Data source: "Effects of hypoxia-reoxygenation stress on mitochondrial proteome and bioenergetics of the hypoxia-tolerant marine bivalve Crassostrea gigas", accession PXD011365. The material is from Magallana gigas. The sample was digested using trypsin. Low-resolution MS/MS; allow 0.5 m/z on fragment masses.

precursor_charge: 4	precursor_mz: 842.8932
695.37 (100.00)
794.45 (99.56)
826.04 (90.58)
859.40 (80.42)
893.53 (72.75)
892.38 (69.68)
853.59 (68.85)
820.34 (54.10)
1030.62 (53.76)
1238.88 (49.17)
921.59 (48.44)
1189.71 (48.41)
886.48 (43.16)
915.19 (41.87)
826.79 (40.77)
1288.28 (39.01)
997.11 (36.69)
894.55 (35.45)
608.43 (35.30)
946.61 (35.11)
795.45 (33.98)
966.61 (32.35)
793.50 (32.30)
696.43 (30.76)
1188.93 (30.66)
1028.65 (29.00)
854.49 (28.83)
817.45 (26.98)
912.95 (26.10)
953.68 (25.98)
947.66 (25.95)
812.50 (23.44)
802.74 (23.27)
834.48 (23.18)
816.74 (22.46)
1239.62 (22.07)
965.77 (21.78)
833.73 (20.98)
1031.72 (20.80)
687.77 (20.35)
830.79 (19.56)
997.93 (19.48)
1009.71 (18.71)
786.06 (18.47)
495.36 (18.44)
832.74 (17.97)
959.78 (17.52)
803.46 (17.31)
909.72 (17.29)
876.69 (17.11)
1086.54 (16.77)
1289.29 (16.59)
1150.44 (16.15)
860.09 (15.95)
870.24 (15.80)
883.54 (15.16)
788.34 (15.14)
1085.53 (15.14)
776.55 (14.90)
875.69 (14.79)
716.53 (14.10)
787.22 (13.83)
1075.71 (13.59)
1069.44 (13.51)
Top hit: SRDIYDIAGHEMTDTPQESDDVVVSINSFK
How sure: firm
Molecular formula: C143H222N38O54S; Calculated mass: 3367.5514 Da; Cleavages seen: 12 of 29; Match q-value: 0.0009; Protein: UDP-glucose:glycoprotein glucosyltransferase 1 (A0A8W8IXA6); Location: 1153-1182; Organism: Magallana gigas
Ion assignments: 495.36 -> y4, 608.43 -> y5, 695.37 -> y6, 696.43 -> y6 13C, 716.53 -> b19+++, 793.50 -> y21+++ or b21+++, 794.45 -> y7, 795.45 -> y7 13C, 812.50 -> y22+++, 832.74 -> y15++, 853.59 -> b15++, 859.40 -> b23+++, 892.38 -> b24+++, 893.53 -> y8, 894.55 -> y8 13C, 997.11 -> b27+++, 1030.62 -> b18++, 1188.93 -> b21++, 1189.71 -> y21++, 1238.88 -> b22++, 1239.62 -> b11-H2O, 1288.28 -> b23++